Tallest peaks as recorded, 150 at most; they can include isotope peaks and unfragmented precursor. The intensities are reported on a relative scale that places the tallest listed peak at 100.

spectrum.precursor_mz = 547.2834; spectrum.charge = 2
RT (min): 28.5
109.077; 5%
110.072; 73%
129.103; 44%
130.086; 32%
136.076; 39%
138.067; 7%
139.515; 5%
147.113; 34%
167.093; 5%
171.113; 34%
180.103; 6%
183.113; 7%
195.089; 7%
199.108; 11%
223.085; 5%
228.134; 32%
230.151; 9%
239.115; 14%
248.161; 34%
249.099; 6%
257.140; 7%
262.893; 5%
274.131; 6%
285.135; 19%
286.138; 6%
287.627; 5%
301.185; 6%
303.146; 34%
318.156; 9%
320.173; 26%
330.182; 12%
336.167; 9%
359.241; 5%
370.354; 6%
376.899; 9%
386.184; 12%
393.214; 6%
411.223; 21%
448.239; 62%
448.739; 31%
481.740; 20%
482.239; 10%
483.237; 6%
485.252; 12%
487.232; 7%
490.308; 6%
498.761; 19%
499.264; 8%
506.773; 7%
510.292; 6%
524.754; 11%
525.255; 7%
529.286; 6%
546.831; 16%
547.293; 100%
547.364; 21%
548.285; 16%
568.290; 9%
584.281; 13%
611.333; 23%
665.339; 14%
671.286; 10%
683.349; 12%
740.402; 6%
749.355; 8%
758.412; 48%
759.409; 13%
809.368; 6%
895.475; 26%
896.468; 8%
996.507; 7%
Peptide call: PTHFTVYTK - 90%
Modified residues: none
Calculated mass: 1092.5604 Da
Mass error: -7.4 ppm
Backbone bonds with an ion: 8 of 8
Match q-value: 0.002
From protein: Filamin-B (FLNB, O75369)
Residues whose order the peaks leave open: none
What each peak is: [(110.072, "immonium H"), (448.239, "y7 2+"), (758.412, "y6"), (129.103, "y1-H2O"), (136.076, "immonium Y"), (171.113, "a2"), (147.113, "y1"), (248.161, "y2"), (130.086, "y1-NH3"), (448.739, "y7 2+ M+1"), (895.475, "y7"), (611.333, "y5"), (411.223, "y3"), (285.135, "HF internal"), (498.761, "y8 2+"), (665.339, "b6-H2O"), (239.115, "TH internal"), (759.409, "y6 M+1"), (584.281, "b5"), (386.184, "THF internal"), (683.349, "b6"), (485.252, "HFTV internal"), (199.108, "b2"), (230.151, "y2-H2O"), (318.156, "b3-H2O"), (336.167, "b3"), (499.264, "y8 2+ M+1"), (996.507, "y8"), (257.140, "HF-CO internal"), (487.232, "THFT internal"), (286.138, "HF internal M+1"), (510.292, "y4"), (740.402, "y6-H2O"), (393.214, "y3-H2O")]

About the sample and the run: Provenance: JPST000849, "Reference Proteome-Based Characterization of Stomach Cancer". The biological source of the sample is Homo sapiens. Conditions of this sample: strain: SNU-1; material: cells; health: stomach cancer; fraction: fraction 7. Proteins were proteolysed with trypsin. MS2 spectra: HCD, acquired on Q Exactive.